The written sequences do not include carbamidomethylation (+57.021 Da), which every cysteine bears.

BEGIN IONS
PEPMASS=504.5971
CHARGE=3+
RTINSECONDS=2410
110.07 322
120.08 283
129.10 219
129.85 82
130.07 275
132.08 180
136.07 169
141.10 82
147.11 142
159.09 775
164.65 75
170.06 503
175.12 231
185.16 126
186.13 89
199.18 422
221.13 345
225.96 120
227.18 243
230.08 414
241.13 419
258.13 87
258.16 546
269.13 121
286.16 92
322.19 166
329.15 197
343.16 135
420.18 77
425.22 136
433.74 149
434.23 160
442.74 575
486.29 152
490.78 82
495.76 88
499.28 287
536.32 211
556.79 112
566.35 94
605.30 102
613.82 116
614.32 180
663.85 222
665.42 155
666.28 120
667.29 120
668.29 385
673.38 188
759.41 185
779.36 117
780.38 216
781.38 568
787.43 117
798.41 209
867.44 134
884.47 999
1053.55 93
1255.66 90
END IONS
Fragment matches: 110.07 imm H | 120.08 imm F | 159.09 imm W | 175.12 y1 | 230.08 internal ND | 258.16 a2 | 286.16 b2 | 322.19 y2 | 329.15 internal VND | 343.16 internal NDL | 433.74 y7-H2O++ | 434.23 y7-NH3++ | 442.74 y7++ | 490.78 y8-NH3++ | 499.28 y8++ | 536.32 y4 | 556.79 y9++ | 605.30 y10-NH3++ | 613.82 y10++ | 673.38 y5 | 787.43 y6 | 867.44 y7-NH3 | 884.47 y7
First choice: WVNDLPNHTIFR - high
Elemental formula: C70H102N20O18
Monoisotopic mass: 1510.7681 Da
Precursor error: +0.9 ppm
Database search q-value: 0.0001

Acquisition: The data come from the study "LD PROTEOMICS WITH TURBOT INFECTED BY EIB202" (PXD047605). The sample was obtained from Scophthalmus maximus. Sample conditions: material: liver lipid droplets; time: 48 hours post-injection; treatment: PBS injection (control). Protein digestion was performed with trypsin. MS/MS on Q Exactive HF, fragmentation by HCD.